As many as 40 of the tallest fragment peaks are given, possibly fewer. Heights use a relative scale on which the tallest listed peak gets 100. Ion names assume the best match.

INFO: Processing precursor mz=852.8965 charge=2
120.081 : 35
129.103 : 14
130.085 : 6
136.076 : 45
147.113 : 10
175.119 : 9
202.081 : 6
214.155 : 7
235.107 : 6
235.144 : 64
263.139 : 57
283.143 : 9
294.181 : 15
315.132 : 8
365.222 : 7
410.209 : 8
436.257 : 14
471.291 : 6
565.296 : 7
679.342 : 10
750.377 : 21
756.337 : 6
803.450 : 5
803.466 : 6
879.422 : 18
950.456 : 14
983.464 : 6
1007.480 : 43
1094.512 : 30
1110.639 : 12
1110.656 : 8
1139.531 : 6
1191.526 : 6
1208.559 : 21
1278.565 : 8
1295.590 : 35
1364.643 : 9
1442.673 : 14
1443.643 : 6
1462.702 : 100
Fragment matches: 120.081 = imm. F, 129.103 = y1-H2O, 130.085 = y1-NH3, 136.076 = imm. Y, 147.113 = y1, 202.081 = internal SN, 235.107 = internal FS, 235.144 = a2, 263.139 = b2, 294.181 = y2, 315.132 = internal EAN, 365.222 = y3, 410.209 = b3, 436.257 = y4, 565.296 = y5, 679.342 = y6, 750.377 = y7, 879.422 = y8, 950.456 = y9, 1007.480 = y10, 1094.512 = y11, 1191.526 = y12-NH3, 1208.559 = y12, 1278.565 = y13-NH3, 1295.590 = y13
Putative IDs:
1) VYFSNSGAEANEAAFK: 99%
Mods: none | Calculated monoisotopic mass: 1703.7791 Da | Precursor mass error: -0.4 ppm | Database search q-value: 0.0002 | Protein match: Acetylornithine aminotransferase (argD2, A0ABY3ZAG6) | Location: 112-127 | Organism: Streptomyces rimosus | Neutral mass: 1703.778 Da

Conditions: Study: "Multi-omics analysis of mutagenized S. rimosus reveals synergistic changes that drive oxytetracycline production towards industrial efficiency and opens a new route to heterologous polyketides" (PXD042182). Sampled organism(s): Streptomyces rimosus subsp. rimosus. The sample: material: cells. Protease used: trypsin. The measurements were made on Q Exactive HF. Note that fragments of known charge are reported as if singly charged.